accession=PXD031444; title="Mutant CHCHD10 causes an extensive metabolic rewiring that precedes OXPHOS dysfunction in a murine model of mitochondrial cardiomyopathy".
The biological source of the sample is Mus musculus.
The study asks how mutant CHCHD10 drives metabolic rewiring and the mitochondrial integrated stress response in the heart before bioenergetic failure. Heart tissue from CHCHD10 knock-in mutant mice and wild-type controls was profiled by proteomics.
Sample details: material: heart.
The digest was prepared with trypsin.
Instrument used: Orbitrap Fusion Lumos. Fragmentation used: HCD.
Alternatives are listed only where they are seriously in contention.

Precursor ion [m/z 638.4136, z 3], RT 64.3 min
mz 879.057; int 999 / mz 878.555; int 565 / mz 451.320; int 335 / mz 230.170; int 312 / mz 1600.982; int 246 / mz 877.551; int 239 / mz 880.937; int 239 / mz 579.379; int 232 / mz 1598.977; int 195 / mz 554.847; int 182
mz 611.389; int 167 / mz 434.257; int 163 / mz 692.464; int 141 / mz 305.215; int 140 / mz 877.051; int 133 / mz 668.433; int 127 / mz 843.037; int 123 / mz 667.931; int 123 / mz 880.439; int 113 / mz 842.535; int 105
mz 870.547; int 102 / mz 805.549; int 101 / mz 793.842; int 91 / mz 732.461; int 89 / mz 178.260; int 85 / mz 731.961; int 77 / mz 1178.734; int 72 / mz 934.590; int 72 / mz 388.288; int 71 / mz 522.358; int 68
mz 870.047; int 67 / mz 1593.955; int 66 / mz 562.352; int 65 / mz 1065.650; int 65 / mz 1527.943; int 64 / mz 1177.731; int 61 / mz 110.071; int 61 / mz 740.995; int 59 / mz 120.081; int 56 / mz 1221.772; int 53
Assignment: (+304.21)-ELK(+304.21)ELIQK(+304.21)
P(correct): 95%
Close rivals: (+304.21)-ELK(+304.21)ELLQK(+304.21) (5%)
I/L variants: identical fragment masses.
Mods: a TMTpro tag on the N-terminus, a TMTpro tag on K3 and a TMTpro tag on K8; Chemical formula: C69[13C]21H156N14[15N]6O23; Theoretical neutral mass: 1912.2179 Da; Precursor mass error: +0.6 ppm; Explained intensity: 33%; Observed mass: 1912.219 Da
Fragment matches for the first candidate: [(451.320, "y1"), (579.379, "y2"), (692.464, "y3"), (805.549, "y4"), (934.590, "y5"), (434.257, "b1"), (554.847, "b4++"), (1221.772, "b5"), (611.389, "b5++"), (667.931, "b6++"), (731.961, "b7++"), (562.352, "y2-NH3"), (305.215, "intact tag"), (668.433, "b6++ M+1"), (732.461, "b7++ M+1")]